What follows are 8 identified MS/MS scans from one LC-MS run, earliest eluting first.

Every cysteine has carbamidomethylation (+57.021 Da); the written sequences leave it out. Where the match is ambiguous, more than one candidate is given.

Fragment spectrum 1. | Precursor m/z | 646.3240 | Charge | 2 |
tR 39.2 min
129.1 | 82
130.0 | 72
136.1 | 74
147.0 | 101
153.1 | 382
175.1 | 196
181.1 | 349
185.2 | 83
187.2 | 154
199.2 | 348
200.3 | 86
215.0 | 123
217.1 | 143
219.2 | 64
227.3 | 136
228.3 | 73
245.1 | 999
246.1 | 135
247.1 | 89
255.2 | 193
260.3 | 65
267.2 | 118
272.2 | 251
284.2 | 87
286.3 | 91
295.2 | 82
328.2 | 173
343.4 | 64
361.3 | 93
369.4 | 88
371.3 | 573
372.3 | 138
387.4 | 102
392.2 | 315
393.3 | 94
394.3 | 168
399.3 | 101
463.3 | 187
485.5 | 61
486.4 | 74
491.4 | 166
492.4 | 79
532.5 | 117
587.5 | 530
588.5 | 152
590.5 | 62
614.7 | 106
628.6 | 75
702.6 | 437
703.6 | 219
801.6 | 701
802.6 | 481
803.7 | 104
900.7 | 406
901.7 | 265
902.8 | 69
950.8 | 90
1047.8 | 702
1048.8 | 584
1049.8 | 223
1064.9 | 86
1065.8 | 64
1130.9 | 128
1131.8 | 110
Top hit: PM(+15.99)FVVN(+0.98)TN(+0.98)VPR
Est. probability: 0.98
Mods: oxidation on M2, deamidation on N6 and deamidation on N8 | Theoretical neutral mass: 1290.6278 Da | Precursor neutral mass: 1290.633 Da | Order not shown by the fragments: P1-M2
Fragment annotation:
129.1 | 82 (unknown)
130.0 | 72 (unknown)
136.1 | 74 (unknown)
147.0 | 101 (unknown)
153.1 | 382 (unknown)
175.1 | 196 (y1)
181.1 | 349 (unknown)
185.2 | 83 (unknown)
187.2 | 154 (unknown)
199.2 | 348 (unknown)
200.3 | 86 (unknown)
215.0 | 123 (unknown)
217.1 | 143 (a2)
219.2 | 64 (unknown)
227.3 | 136 (b2-H2O)
228.3 | 73 (unknown)
245.1 | 999 (b2)
246.1 | 135 (unknown)
247.1 | 89 (unknown)
255.2 | 193 (y2-NH3)
260.3 | 65 (unknown)
267.2 | 118 (unknown)
272.2 | 251 (y2)
284.2 | 87 (unknown)
286.3 | 91 (unknown)
295.2 | 82 (unknown)
328.2 | 173 (unknown)
343.4 | 64 (unknown)
361.3 | 93 (unknown)
369.4 | 88 (unknown)
371.3 | 573 (y3)
372.3 | 138 (y3 13C)
387.4 | 102 (unknown)
392.2 | 315 (b3)
393.3 | 94 (b3 13C)
394.3 | 168 (unknown)
399.3 | 101 (unknown)
463.3 | 187 (a4)
485.5 | 61 (unknown)
486.4 | 74 (y4)
491.4 | 166 (b4)
492.4 | 79 (unknown)
532.5 | 117 (unknown)
587.5 | 530 (y5)
588.5 | 152 (y5 13C)
590.5 | 62 (b5)
614.7 | 106 (unknown)
628.6 | 75 (unknown)
702.6 | 437 (y6)
703.6 | 219 (y6 13C)
801.6 | 701 (y7)
802.6 | 481 (unknown)
803.7 | 104 (unknown)
900.7 | 406 (y8)
901.7 | 265 (y8 13C)
902.8 | 69 (unknown)
950.8 | 90 (unknown)
1047.8 | 702 (y9)
1048.8 | 584 (y9 13C)
1049.8 | 223 (unknown)
1064.9 | 86 (unknown)
1065.8 | 64 (unknown)
1130.9 | 128 (unknown)
1131.8 | 110 (unknown)

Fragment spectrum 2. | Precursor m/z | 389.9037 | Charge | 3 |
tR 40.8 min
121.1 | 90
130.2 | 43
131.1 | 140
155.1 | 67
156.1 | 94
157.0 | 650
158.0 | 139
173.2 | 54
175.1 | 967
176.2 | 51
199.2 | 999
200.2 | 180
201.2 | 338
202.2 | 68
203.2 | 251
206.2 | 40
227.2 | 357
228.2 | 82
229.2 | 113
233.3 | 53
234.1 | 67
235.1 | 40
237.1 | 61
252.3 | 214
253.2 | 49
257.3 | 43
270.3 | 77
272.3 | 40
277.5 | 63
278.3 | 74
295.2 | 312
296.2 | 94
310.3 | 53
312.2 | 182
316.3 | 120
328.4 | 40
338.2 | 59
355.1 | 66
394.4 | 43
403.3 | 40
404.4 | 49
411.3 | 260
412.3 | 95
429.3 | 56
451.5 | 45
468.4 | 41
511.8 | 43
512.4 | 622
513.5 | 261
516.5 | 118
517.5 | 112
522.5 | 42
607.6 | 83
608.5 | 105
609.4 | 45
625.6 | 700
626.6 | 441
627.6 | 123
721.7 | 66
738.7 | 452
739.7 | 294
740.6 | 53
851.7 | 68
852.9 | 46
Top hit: SDIIILTVHR picked at isotope +1
Est. probability: 0.99
Mods: none | Theoretical neutral mass: 1165.6819 Da | Precursor neutral mass: 1166.689 Da (M+1 peak) | Order not shown by the fragments: S1-D2, H9-R10
Fragment annotation:
121.1 | 90 (unknown)
130.2 | 43 (unknown)
131.1 | 140 (unknown)
155.1 | 67 (unknown)
156.1 | 94 (unknown)
157.0 | 650 (y2(2+) or y1-H2O)
158.0 | 139 (unknown)
173.2 | 54 (unknown)
175.1 | 967 (y1 or a2)
176.2 | 51 (unknown)
199.2 | 999 (unknown)
200.2 | 180 (unknown)
201.2 | 338 (unknown)
202.2 | 68 (unknown)
203.2 | 251 (b2)
206.2 | 40 (unknown)
227.2 | 357 (unknown)
228.2 | 82 (unknown)
229.2 | 113 (unknown)
233.3 | 53 (unknown)
234.1 | 67 (unknown)
235.1 | 40 (unknown)
237.1 | 61 (unknown)
252.3 | 214 (unknown)
253.2 | 49 (unknown)
257.3 | 43 (unknown)
270.3 | 77 (unknown)
272.3 | 40 (unknown)
277.5 | 63 (unknown)
278.3 | 74 (unknown)
295.2 | 312 (unknown)
296.2 | 94 (unknown)
310.3 | 53 (unknown)
312.2 | 182 (y2)
316.3 | 120 (b3)
328.4 | 40 (b6(2+))
338.2 | 59 (unknown)
355.1 | 66 (unknown)
394.4 | 43 (y3-NH3)
403.3 | 40 (unknown)
404.4 | 49 (unknown)
411.3 | 260 (y3)
412.3 | 95 (y3 13C)
429.3 | 56 (b4)
451.5 | 45 (unknown)
468.4 | 41 (unknown)
511.8 | 43 (unknown)
512.4 | 622 (y4)
513.5 | 261 (y4 13C)
516.5 | 118 (unknown)
517.5 | 112 (unknown)
522.5 | 42 (unknown)
607.6 | 83 (unknown)
608.5 | 105 (y5-NH3)
609.4 | 45 (y5-NH3 13C)
625.6 | 700 (y5)
626.6 | 441 (unknown)
627.6 | 123 (unknown)
721.7 | 66 (unknown)
738.7 | 452 (y6)
739.7 | 294 (unknown)
740.6 | 53 (unknown)
851.7 | 68 (y7)
852.9 | 46 (unknown)

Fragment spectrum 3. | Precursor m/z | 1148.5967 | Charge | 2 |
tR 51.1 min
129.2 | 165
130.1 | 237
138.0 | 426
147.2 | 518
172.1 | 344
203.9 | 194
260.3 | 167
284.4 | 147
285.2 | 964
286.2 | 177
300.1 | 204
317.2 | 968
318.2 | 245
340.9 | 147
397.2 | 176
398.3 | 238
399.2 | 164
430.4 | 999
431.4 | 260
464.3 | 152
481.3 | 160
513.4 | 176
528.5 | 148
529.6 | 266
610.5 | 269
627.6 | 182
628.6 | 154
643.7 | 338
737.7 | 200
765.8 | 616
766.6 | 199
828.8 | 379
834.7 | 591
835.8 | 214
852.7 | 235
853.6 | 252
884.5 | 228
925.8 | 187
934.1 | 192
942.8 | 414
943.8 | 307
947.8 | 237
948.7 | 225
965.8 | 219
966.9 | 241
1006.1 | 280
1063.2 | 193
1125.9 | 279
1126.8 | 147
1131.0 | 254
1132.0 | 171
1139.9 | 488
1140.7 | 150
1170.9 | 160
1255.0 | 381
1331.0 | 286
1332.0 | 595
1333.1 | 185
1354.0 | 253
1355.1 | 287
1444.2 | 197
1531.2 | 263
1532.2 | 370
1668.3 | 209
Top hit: NGLLTEHSICEVNGQNVIGLK picked at isotope +1
Est. probability: 0.98
Mods: only the fixed ones | Theoretical neutral mass: 2294.1689 Da | From protein: Syndecan binding protein (SDCBP, A0A8D1PT18) | Protein's organism: Sus scrofa | Precursor neutral mass: 2295.179 Da (M+1 peak) | Order not shown by the fragments: N1-G2, T5-E6, G14-Q15
Fragment annotation:
129.2 | 165 (unknown)
130.1 | 237 (unknown)
138.0 | 426 (unknown)
147.2 | 518 (y1)
172.1 | 344 (b2)
203.9 | 194 (unknown)
260.3 | 167 (y2)
284.4 | 147 (unknown)
285.2 | 964 (b3)
286.2 | 177 (unknown)
300.1 | 204 (unknown)
317.2 | 968 (y3)
318.2 | 245 (unknown)
340.9 | 147 (unknown)
397.2 | 176 (unknown)
398.3 | 238 (b4)
399.2 | 164 (unknown)
430.4 | 999 (y4)
431.4 | 260 (y4 13C)
464.3 | 152 (unknown)
481.3 | 160 (unknown)
513.4 | 176 (unknown)
528.5 | 148 (unknown)
529.6 | 266 (y5)
610.5 | 269 (b6-H2O)
627.6 | 182 (unknown)
628.6 | 154 (unknown)
643.7 | 338 (y6)
737.7 | 200 (a7)
765.8 | 616 (b7)
766.6 | 199 (b7 13C)
828.8 | 379 (y8)
834.7 | 591 (y15(2+) or b8-H2O)
835.8 | 214 (unknown)
852.7 | 235 (b8)
853.6 | 252 (unknown)
884.5 | 228 (unknown)
925.8 | 187 (y9-NH3)
934.1 | 192 (unknown)
942.8 | 414 (y9)
943.8 | 307 (y9 13C)
947.8 | 237 (b9-H2O)
948.7 | 225 (unknown)
965.8 | 219 (b9)
966.9 | 241 (unknown)
1006.1 | 280 (unknown)
1063.2 | 193 (unknown)
1125.9 | 279 (b10)
1126.8 | 147 (b10 13C)
1131.0 | 254 (unknown)
1132.0 | 171 (unknown)
1139.9 | 488 (unknown)
1140.7 | 150 (unknown)
1170.9 | 160 (y11)
1255.0 | 381 (b11)
1331.0 | 286 (y12)
1332.0 | 595 (unknown)
1333.1 | 185 (unknown)
1354.0 | 253 (b12)
1355.1 | 287 (unknown)
1444.2 | 197 (y13)
1531.2 | 263 (y14)
1532.2 | 370 (unknown)
1668.3 | 209 (y15)

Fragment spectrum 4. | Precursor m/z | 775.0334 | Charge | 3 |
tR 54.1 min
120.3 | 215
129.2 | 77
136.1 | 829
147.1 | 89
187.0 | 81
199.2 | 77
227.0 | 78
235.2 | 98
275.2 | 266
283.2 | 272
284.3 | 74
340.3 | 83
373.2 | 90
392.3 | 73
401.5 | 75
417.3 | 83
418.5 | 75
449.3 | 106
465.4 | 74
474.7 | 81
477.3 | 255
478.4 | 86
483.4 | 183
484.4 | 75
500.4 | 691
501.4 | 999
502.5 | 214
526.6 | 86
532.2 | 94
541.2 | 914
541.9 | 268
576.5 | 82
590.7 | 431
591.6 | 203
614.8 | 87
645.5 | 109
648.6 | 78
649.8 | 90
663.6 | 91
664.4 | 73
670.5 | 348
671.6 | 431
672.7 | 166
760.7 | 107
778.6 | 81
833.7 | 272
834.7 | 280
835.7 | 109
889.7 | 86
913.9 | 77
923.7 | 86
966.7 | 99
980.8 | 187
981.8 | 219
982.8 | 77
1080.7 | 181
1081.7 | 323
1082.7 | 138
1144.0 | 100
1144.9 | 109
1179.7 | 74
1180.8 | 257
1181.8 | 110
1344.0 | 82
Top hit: DSHHPASSFN(+0.98)VYFYGIPQGAK
Est. probability: 0.95
Mods: deamidation on N10 | Theoretical neutral mass: 2322.0705 Da | Precursor neutral mass: 2322.078 Da | Order not shown by the fragments: D1-H3, P5-A6, S7-F9, G15-I16, P17-Q18, G19-A20
Fragment annotation:
120.3 | 215 (Imm-F)
129.2 | 77 (unknown)
136.1 | 829 (Imm-Y)
147.1 | 89 (y1)
187.0 | 81 (unknown)
199.2 | 77 (unknown)
227.0 | 78 (unknown)
235.2 | 98 (unknown)
275.2 | 266 (y3)
283.2 | 272 (unknown)
284.3 | 74 (unknown)
340.3 | 83 (b3)
373.2 | 90 (unknown)
392.3 | 73 (unknown)
401.5 | 75 (unknown)
417.3 | 83 (y8(2+))
418.5 | 75 (unknown)
449.3 | 106 (unknown)
465.4 | 74 (unknown)
474.7 | 81 (unknown)
477.3 | 255 (b4)
478.4 | 86 (b4 13C)
483.4 | 183 (y5-NH3)
484.4 | 75 (y5-NH3 13C)
500.4 | 691 (y5)
501.4 | 999 (unknown)
502.5 | 214 (unknown)
526.6 | 86 (unknown)
532.2 | 94 (unknown)
541.2 | 914 (b10(2+))
541.9 | 268 (unknown)
576.5 | 82 (unknown)
590.7 | 431 (b11(2+))
591.6 | 203 (unknown)
614.8 | 87 (unknown)
645.5 | 109 (b6)
648.6 | 78 (unknown)
649.8 | 90 (unknown)
663.6 | 91 (b12-H2O(2+))
664.4 | 73 (unknown)
670.5 | 348 (y7)
671.6 | 431 (unknown)
672.7 | 166 (unknown)
760.7 | 107 (unknown)
778.6 | 81 (unknown)
833.7 | 272 (y8)
834.7 | 280 (unknown)
835.7 | 109 (unknown)
889.7 | 86 (unknown)
913.9 | 77 (unknown)
923.7 | 86 (unknown)
966.7 | 99 (b9)
980.8 | 187 (y9)
981.8 | 219 (unknown)
982.8 | 77 (unknown)
1080.7 | 181 (unknown)
1081.7 | 323 (b10)
1082.7 | 138 (b10 13C)
1144.0 | 100 (y10)
1144.9 | 109 (unknown)
1179.7 | 74 (unknown)
1180.8 | 257 (b11)
1181.8 | 110 (b11 13C)
1344.0 | 82 (unknown)

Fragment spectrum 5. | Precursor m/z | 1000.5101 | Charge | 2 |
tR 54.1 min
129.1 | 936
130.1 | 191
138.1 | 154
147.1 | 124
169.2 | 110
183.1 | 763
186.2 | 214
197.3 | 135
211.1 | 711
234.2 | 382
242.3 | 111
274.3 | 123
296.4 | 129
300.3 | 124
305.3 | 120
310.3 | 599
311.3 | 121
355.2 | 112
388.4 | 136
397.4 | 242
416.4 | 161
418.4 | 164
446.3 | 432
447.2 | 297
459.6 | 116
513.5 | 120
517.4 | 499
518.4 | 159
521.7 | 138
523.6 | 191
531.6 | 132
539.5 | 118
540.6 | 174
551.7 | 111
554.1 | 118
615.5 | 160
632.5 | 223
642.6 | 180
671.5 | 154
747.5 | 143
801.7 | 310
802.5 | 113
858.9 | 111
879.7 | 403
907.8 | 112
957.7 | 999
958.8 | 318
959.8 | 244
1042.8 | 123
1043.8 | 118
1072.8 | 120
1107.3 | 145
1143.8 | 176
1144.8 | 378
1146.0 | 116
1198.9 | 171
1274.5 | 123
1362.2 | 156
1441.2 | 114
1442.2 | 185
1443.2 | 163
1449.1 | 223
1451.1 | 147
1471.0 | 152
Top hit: KIPIVSSMADPLDDAPDSK picked at isotope +1
Est. probability: 0.99
Mods: none | Theoretical neutral mass: 1997.9980 Da | From protein: Na(+)/H(+) exchange regulatory cofactor NHE-RF3 (PDZK1, A0A4X1SL02) | Protein's organism: Sus scrofa | Precursor neutral mass: 1999.006 Da (M+1 peak) | Order not shown by the fragments: K1-I2, P3-V5, S6-M8, P11-L12, P16-D17
Fragment annotation:
129.1 | 936 (y1-H2O)
130.1 | 191 (unknown)
138.1 | 154 (unknown)
147.1 | 124 (y1)
169.2 | 110 (unknown)
183.1 | 763 (unknown)
186.2 | 214 (unknown)
197.3 | 135 (unknown)
211.1 | 711 (unknown)
234.2 | 382 (y2)
242.3 | 111 (b2)
274.3 | 123 (unknown)
296.4 | 129 (unknown)
300.3 | 124 (unknown)
305.3 | 120 (unknown)
310.3 | 599 (unknown)
311.3 | 121 (unknown)
355.2 | 112 (unknown)
388.4 | 136 (unknown)
397.4 | 242 (unknown)
416.4 | 161 (unknown)
418.4 | 164 (unknown)
446.3 | 432 (y4)
447.2 | 297 (unknown)
459.6 | 116 (unknown)
513.5 | 120 (unknown)
517.4 | 499 (y5)
518.4 | 159 (y5 13C)
521.7 | 138 (unknown)
523.6 | 191 (a5)
531.6 | 132 (unknown)
539.5 | 118 (unknown)
540.6 | 174 (unknown)
551.7 | 111 (b5)
554.1 | 118 (unknown)
615.5 | 160 (y6-NH3)
632.5 | 223 (y6)
642.6 | 180 (unknown)
671.5 | 154 (unknown)
747.5 | 143 (y7)
801.7 | 310 (unknown)
802.5 | 113 (unknown)
858.9 | 111 (unknown)
879.7 | 403 (y17(2+))
907.8 | 112 (unknown)
957.7 | 999 (y9)
958.8 | 318 (y9 13C)
959.8 | 244 (unknown)
1042.8 | 123 (b10)
1043.8 | 118 (unknown)
1072.8 | 120 (y10)
1107.3 | 145 (unknown)
1143.8 | 176 (y11)
1144.8 | 378 (unknown)
1146.0 | 116 (unknown)
1198.9 | 171 (unknown)
1274.5 | 123 (unknown)
1362.2 | 156 (unknown)
1441.2 | 114 (unknown)
1442.2 | 185 (unknown)
1443.2 | 163 (unknown)
1449.1 | 223 (unknown)
1451.1 | 147 (unknown)
1471.0 | 152 (unknown)

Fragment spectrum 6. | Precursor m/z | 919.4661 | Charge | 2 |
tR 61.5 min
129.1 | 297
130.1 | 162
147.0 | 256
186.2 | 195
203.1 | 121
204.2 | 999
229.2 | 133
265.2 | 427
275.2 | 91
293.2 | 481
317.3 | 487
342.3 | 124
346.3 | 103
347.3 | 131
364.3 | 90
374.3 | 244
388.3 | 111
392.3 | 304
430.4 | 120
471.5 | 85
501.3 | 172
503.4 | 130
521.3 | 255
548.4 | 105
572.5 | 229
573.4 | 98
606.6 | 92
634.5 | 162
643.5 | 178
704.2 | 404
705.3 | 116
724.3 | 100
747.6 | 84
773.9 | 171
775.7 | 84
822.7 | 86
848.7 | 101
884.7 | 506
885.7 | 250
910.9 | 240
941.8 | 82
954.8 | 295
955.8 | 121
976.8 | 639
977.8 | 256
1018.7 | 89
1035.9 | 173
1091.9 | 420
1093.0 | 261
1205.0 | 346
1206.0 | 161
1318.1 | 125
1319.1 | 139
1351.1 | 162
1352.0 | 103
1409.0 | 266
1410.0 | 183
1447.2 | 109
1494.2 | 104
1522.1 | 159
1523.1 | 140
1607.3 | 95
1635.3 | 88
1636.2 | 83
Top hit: EYVELLDGPPGSEIIGK plus a sodium ion in place of a proton (+21.982 Da), site not determined
Est. probability: 0.90
Precursor neutral mass: 1836.918 Da
Fragment annotation:
129.1 | 297 (unknown)
130.1 | 162 (unknown)
147.0 | 256 (y1)
186.2 | 195 (y2-H2O)
203.1 | 121 (unknown)
204.2 | 999 (y2)
229.2 | 133 (unknown)
265.2 | 427 (a2)
275.2 | 91 (b2-H2O)
293.2 | 481 (b2)
317.3 | 487 (y3)
342.3 | 124 (unknown)
346.3 | 103 (unknown)
347.3 | 131 (unknown)
364.3 | 90 (a3)
374.3 | 244 (b3-H2O)
388.3 | 111 (unknown)
392.3 | 304 (b3)
430.4 | 120 (y4)
471.5 | 85 (unknown)
501.3 | 172 (unknown)
503.4 | 130 (b4-H2O)
521.3 | 255 (b4)
548.4 | 105 (unknown)
572.5 | 229 (unknown)
573.4 | 98 (unknown)
606.6 | 92 (a5)
634.5 | 162 (b5)
643.5 | 178 (unknown)
704.2 | 404 (unknown)
705.3 | 116 (unknown)
724.3 | 100 (y14(2+))
747.6 | 84 (b6)
773.9 | 171 (unknown)
775.7 | 84 (unknown)
822.7 | 86 (unknown)
848.7 | 101 (unknown)
884.7 | 506 (b7)
885.7 | 250 (b7 13C)
910.9 | 240 (prec-H2O(2+))
941.8 | 82 (unknown)
954.8 | 295 (y10)
955.8 | 121 (y10 13C)
976.8 | 639 (unknown)
977.8 | 256 (unknown)
1018.7 | 89 (unknown)
1035.9 | 173 (unknown)
1091.9 | 420 (y11)
1093.0 | 261 (y11 13C)
1205.0 | 346 (y12)
1206.0 | 161 (y12 13C)
1318.1 | 125 (y13)
1319.1 | 139 (unknown)
1351.1 | 162 (unknown)
1352.0 | 103 (unknown)
1409.0 | 266 (unknown)
1410.0 | 183 (unknown)
1447.2 | 109 (unknown)
1494.2 | 104 (unknown)
1522.1 | 159 (unknown)
1523.1 | 140 (unknown)
1607.3 | 95 (unknown)
1635.3 | 88 (unknown)
1636.2 | 83 (unknown)

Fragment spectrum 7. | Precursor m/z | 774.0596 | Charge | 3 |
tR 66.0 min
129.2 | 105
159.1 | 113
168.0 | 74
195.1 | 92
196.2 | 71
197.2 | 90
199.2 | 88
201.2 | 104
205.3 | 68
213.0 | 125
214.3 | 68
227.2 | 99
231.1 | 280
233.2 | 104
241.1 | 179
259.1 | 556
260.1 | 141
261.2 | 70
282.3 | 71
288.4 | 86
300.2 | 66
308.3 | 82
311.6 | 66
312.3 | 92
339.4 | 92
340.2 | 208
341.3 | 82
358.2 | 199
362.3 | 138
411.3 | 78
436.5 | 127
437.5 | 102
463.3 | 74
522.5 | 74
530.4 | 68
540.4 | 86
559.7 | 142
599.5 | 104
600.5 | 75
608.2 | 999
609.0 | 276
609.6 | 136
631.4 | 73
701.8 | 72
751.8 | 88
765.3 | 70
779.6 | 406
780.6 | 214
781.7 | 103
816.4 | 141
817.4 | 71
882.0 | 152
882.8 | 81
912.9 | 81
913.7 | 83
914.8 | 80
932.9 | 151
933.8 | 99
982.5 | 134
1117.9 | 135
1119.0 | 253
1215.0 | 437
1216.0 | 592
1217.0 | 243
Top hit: EEVVTMETWPPLKPSCLFR picked at isotope +1
Est. probability: 0.90
Mods: only the fixed ones | Theoretical neutral mass: 2318.1439 Da | Precursor neutral mass: 2319.157 Da (M+1 peak) | Order not shown by the fragments: V4-M6, T8-W9, P11-K13, P14-R19
Fragment annotation:
129.2 | 105 (unknown)
159.1 | 113 (Imm-W)
168.0 | 74 (unknown)
195.1 | 92 (unknown)
196.2 | 71 (unknown)
197.2 | 90 (unknown)
199.2 | 88 (unknown)
201.2 | 104 (unknown)
205.3 | 68 (unknown)
213.0 | 125 (unknown)
214.3 | 68 (unknown)
227.2 | 99 (unknown)
231.1 | 280 (unknown)
233.2 | 104 (unknown)
241.1 | 179 (unknown)
259.1 | 556 (b2)
260.1 | 141 (unknown)
261.2 | 70 (unknown)
282.3 | 71 (unknown)
288.4 | 86 (unknown)
300.2 | 66 (unknown)
308.3 | 82 (unknown)
311.6 | 66 (unknown)
312.3 | 92 (unknown)
339.4 | 92 (unknown)
340.2 | 208 (b3-H2O)
341.3 | 82 (unknown)
358.2 | 199 (b3)
362.3 | 138 (unknown)
411.3 | 78 (unknown)
436.5 | 127 (unknown)
437.5 | 102 (unknown)
463.3 | 74 (unknown)
522.5 | 74 (unknown)
530.4 | 68 (a5)
540.4 | 86 (b5-H2O)
559.7 | 142 (y9(2+))
599.5 | 104 (unknown)
600.5 | 75 (unknown)
608.2 | 999 (y10(2+))
609.0 | 276 (unknown)
609.6 | 136 (unknown)
631.4 | 73 (unknown)
701.8 | 72 (unknown)
751.8 | 88 (y12(2+))
765.3 | 70 (unknown)
779.6 | 406 (y6)
780.6 | 214 (y6 13C)
781.7 | 103 (unknown)
816.4 | 141 (y13(2+))
817.4 | 71 (unknown)
882.0 | 152 (unknown)
882.8 | 81 (unknown)
912.9 | 81 (unknown)
913.7 | 83 (unknown)
914.8 | 80 (unknown)
932.9 | 151 (unknown)
933.8 | 99 (unknown)
982.5 | 134 (unknown)
1117.9 | 135 (y9)
1119.0 | 253 (unknown)
1215.0 | 437 (y10)
1216.0 | 592 (unknown)
1217.0 | 243 (unknown)

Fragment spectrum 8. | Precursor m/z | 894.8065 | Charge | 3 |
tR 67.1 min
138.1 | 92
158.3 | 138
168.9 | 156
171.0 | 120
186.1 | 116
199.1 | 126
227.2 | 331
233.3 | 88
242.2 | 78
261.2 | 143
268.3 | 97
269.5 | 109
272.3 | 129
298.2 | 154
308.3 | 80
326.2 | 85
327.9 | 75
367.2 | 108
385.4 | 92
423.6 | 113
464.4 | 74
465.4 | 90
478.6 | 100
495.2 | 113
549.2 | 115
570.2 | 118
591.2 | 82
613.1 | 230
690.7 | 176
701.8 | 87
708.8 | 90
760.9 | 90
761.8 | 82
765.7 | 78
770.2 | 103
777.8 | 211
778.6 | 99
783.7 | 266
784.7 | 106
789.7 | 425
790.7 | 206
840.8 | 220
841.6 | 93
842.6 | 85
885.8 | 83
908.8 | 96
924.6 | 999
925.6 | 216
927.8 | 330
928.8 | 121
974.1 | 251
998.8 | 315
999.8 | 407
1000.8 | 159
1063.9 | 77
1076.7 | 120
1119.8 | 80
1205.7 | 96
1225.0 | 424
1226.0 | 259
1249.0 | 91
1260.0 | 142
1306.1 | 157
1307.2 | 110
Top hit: VPEPVPAVPLPYPTPEASGPPSVMPR picked at isotope +1
Est. probability: 0.90
Mods: none | Theoretical neutral mass: 2680.3935 Da | Precursor neutral mass: 2681.398 Da (M+1 peak) | Order not shown by the fragments: V1-P4, V5-A7, P9-L10, P11-Y12, P13-T14, P15-A17, P20-M24, P25-R26
Fragment annotation:
138.1 | 92 (unknown)
158.3 | 138 (unknown)
168.9 | 156 (unknown)
171.0 | 120 (unknown)
186.1 | 116 (unknown)
199.1 | 126 (unknown)
227.2 | 331 (unknown)
233.3 | 88 (unknown)
242.2 | 78 (unknown)
261.2 | 143 (unknown)
268.3 | 97 (unknown)
269.5 | 109 (unknown)
272.3 | 129 (y2)
298.2 | 154 (unknown)
308.3 | 80 (unknown)
326.2 | 85 (unknown)
327.9 | 75 (unknown)
367.2 | 108 (unknown)
385.4 | 92 (unknown)
423.6 | 113 (b4)
464.4 | 74 (y9(2+))
465.4 | 90 (unknown)
478.6 | 100 (unknown)
495.2 | 113 (unknown)
549.2 | 115 (unknown)
570.2 | 118 (unknown)
591.2 | 82 (unknown)
613.1 | 230 (y12(2+))
690.7 | 176 (b7)
701.8 | 87 (unknown)
708.8 | 90 (unknown)
760.9 | 90 (unknown)
761.8 | 82 (unknown)
765.7 | 78 (y7-H2O)
770.2 | 103 (unknown)
777.8 | 211 (unknown)
778.6 | 99 (unknown)
783.7 | 266 (y7)
784.7 | 106 (y7 13C)
789.7 | 425 (b8)
790.7 | 206 (b8 13C)
840.8 | 220 (y8)
841.6 | 93 (y8 13C)
842.6 | 85 (unknown)
885.8 | 83 (unknown)
908.8 | 96 (unknown)
924.6 | 999 (unknown)
925.6 | 216 (unknown)
927.8 | 330 (y9)
928.8 | 121 (y9 13C)
974.1 | 251 (unknown)
998.8 | 315 (y10 or b20(2+))
999.8 | 407 (b10)
1000.8 | 159 (b10 13C)
1063.9 | 77 (unknown)
1076.7 | 120 (unknown)
1119.8 | 80 (unknown)
1205.7 | 96 (unknown)
1225.0 | 424 (y12)
1226.0 | 259 (y12 13C)
1249.0 | 91 (unknown)
1260.0 | 142 (b12)
1306.1 | 157 (unknown)
1307.2 | 110 (unknown)

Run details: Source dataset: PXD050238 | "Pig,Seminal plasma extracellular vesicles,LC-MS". The sample comes from Sus scrofa domesticus. Sample details: strain: Yorkshire; material: seminal plasma extracellular vesicles; extract: ultracentrifugation-isolated vesicles, urea lysis, FASP trypsin digest. Proteolysis: trypsin. MS2 spectra: HCD, acquired on Orbitrap Fusion. Fragments were measured at unit resolution, so match them within 0.5 m/z.